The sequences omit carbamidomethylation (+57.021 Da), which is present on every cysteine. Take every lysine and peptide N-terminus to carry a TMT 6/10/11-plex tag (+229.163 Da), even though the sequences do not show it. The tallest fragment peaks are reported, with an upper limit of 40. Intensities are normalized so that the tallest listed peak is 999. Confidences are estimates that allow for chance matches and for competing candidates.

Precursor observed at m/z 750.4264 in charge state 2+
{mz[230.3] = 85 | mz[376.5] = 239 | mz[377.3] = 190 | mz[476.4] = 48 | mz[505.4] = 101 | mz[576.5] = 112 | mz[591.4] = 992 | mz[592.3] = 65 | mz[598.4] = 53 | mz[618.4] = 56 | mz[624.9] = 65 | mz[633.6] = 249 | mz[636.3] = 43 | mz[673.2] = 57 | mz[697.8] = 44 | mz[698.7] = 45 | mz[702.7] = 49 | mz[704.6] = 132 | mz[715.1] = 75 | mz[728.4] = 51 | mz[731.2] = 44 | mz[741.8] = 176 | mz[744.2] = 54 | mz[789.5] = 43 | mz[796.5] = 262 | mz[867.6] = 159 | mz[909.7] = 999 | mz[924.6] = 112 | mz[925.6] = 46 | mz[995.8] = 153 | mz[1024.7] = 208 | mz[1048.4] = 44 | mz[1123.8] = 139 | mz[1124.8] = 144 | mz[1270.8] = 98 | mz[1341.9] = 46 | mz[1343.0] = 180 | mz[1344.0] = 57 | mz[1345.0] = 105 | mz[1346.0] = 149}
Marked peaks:
mz,ion
376.5,y1 +K
505.4,y2 +Q(+0.98)
576.5,y3 +A
633.6,y4 +G
796.5,y5 +Y
909.7,y6 +L
1024.7,y7 +D
1123.8,y8 +V
476.4,b2 +FV
591.4,b3 +D
704.6,b4 +L
867.6,b5 +Y
924.6,b6 +G
995.8,b7 +A
1124.8,b8 +Q(+0.98)
741.8,precursor-H2O^2+
592.3,b3 isotope
925.6,b6 isotope
Matches:
#1 FVDLYGAQ(+0.98)K	99%
Formula: C65[13C]8H112N12[15N]2O19
Calculated mass: 1498.8437 Da
Error: -3.7 ppm
Share of listed intensity explained: 73%
Bond coverage: 8 of 8
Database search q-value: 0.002
Protein: Trifunctional enzyme subunit alpha, mitochondrial (Hadha, Q8BMS1)
Protein positions: 720-728
Precursor neutral mass: 1498.838 Da

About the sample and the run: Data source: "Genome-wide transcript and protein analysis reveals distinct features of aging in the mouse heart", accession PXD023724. Sample source (organism): Mus musculus. The sample: strain: Diversity Outbred; material: heart; mixed in run: 10 mice of ages 6, 12 and 18 months, both sexes. The digest was prepared with trypsin. MS instrument: Orbitrap Fusion | fragmentation: CID. The fragment scans are low resolution (about ±0.5 m/z).